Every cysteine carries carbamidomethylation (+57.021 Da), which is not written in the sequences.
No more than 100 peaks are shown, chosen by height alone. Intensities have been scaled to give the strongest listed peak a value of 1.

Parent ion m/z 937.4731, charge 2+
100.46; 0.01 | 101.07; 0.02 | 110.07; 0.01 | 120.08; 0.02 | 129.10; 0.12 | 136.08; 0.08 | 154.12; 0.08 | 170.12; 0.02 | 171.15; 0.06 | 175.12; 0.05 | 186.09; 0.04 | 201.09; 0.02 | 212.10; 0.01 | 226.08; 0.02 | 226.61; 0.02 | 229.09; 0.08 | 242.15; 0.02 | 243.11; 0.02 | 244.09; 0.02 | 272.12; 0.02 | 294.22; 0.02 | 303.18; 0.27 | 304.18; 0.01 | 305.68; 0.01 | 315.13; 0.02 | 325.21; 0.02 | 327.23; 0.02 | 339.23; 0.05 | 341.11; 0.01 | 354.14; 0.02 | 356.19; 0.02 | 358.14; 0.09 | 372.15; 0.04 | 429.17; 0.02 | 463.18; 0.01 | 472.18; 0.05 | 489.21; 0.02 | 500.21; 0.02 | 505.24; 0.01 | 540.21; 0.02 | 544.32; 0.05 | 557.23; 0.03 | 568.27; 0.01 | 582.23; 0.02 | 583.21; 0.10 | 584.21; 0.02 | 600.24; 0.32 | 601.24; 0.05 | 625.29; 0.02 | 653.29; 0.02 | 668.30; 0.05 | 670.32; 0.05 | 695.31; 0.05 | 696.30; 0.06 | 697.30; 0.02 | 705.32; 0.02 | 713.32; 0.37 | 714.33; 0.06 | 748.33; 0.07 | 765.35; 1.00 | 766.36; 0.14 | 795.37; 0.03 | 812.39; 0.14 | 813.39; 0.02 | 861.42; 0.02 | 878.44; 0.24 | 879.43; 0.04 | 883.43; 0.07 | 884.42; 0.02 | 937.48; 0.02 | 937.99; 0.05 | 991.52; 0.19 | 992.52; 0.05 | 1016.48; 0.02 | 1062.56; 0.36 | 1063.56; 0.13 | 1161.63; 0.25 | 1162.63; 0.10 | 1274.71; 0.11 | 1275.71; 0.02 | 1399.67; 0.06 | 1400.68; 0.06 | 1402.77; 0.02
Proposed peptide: (+43.01)-GQENQLVALIPYSDQR
Confidence in the match: 85%
Other candidates: none
Mods: carbamylation on the N-terminus
Precursor mass error: -0.7 ppm
Matched intensity: 83%
Bonds covered: 13 of 15
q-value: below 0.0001
Protein: Transmembrane protein 106B (Tmem106b, Q80X71)
Protein positions: 74-89
Residues whose order the peaks leave open: G1-Q2, S13-D14
Matched peaks: 175.12 y1, 303.18 y2, 505.24 y4, 668.30 y5, 765.35 y6, 878.44 y7, 991.52 y8, 1062.56 y9, 1161.63 y10, 1274.71 y11, 1402.77 y12, 229.09 b2, 358.14 b3, 472.18 b4, 600.24 b5, 713.32 b6, 812.39 b7, 883.43 b8, 748.33 y6-17, 861.42 y7-17, 341.11 b3-17, 582.23 b5-18, 583.21 b5-17, 695.31 b6-18, 696.30 b6-17, 795.37 b7-17, 937.48 parent^2, 226.08 internal EN-18, 242.15 internal QL, 243.11 internal NQ, 244.09 internal EN, 354.14 internal QEN-18, 356.19 internal NQL, 372.15 internal QEN, 463.18 internal PYSD, 500.21 internal QENQ, 101.07 immonium Q, 136.08 immonium Y, 304.18 y2 M+1, 584.21 b5-17 M+1, 601.24 b5 M+1, 697.30 b6-17 M+1, 714.33 b6 M+1, 766.36 y6 M+1, 813.39 b7 M+1, 879.43 y7 M+1, 992.52 y8 M+1, 1063.56 y9 M+1, 1162.63 y10 M+1, 1275.71 y11 M+1

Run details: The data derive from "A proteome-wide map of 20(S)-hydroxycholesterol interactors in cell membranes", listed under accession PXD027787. The sample was obtained from Mus musculus. Conditions of this sample: strain: NIH3T3; material: cell lysate; extract: biotinylated 20(S)-hydroxycholesterol probe pulldown. Proteolysis: trypsin. Fragmentation: HCD.